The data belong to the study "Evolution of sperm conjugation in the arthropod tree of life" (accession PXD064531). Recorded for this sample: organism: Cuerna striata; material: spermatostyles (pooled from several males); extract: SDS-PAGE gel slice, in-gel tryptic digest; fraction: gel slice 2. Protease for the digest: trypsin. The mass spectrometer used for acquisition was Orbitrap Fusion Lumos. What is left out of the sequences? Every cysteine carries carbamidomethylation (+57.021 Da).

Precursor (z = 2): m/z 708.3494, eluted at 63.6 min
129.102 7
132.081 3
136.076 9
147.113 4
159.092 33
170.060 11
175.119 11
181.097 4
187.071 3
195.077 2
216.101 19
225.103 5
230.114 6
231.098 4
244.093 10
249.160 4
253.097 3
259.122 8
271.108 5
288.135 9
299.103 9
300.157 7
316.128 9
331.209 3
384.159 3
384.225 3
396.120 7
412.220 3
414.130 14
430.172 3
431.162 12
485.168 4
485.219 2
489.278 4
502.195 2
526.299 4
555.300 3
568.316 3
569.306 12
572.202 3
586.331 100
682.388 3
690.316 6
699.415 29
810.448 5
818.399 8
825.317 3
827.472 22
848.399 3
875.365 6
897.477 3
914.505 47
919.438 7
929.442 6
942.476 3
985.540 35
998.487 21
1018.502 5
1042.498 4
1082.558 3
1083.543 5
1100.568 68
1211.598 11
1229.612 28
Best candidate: WEDASQLPGTGVR
Confidence: near certain, 99%
Other contenders: nothing close
PTMs: none | Chemical formula: C61H94N18O21 | Calculated monoisotopic mass: 1414.6841 Da | Error: +0.1 ppm | Share of listed intensity explained: 65% | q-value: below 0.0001 | Protein match: DUF1731 domain-containing protein (g.21720, A0A1B6GMT5) | Location: 15-27 | Neutral mass: 1414.684 Da | Order not fixed by the main ion series: G9-T10, G11-V12
Assigned peaks:
129.102 7 n/a
132.081 3 n/a
136.076 9 n/a
147.113 4 n/a
159.092 33 Imm-W
170.060 11 n/a
175.119 11 y1
181.097 4 n/a
187.071 3 internal DA
195.077 2 n/a
216.101 19 n/a
225.103 5 n/a
230.114 6 n/a
231.098 4 n/a
244.093 10 n/a
249.160 4 n/a
253.097 3 n/a
259.122 8 n/a
271.108 5 n/a
288.135 9 a2
299.103 9 n/a
300.157 7 n/a
316.128 9 b2
331.209 3 y3
384.159 3 n/a
384.225 3 n/a
396.120 7 n/a
412.220 3 internal PGTGV
414.130 14 n/a
430.172 3 n/a
431.162 12 n/a
485.168 4 n/a
485.219 2 n/a
489.278 4 y5
502.195 2 b4
526.299 4 n/a
555.300 3 n/a
568.316 3 y6-H2O
569.306 12 y6-NH3
572.202 3 n/a
586.331 100 y6
682.388 3 y7-NH3
690.316 6 n/a
699.415 29 y7
810.448 5 y8-NH3
818.399 8 n/a
825.317 3 n/a
827.472 22 y8
848.399 3 n/a
875.365 6 n/a
897.477 3 y9-NH3
914.505 47 y9
919.438 7 n/a
929.442 6 n/a
942.476 3 n/a
985.540 35 y10
998.487 21 n/a
1018.502 5 n/a
1042.498 4 n/a
1082.558 3 y11-H2O
1083.543 5 y11-NH3
1100.568 68 y11
1211.598 11 y12-H2O
1229.612 28 y12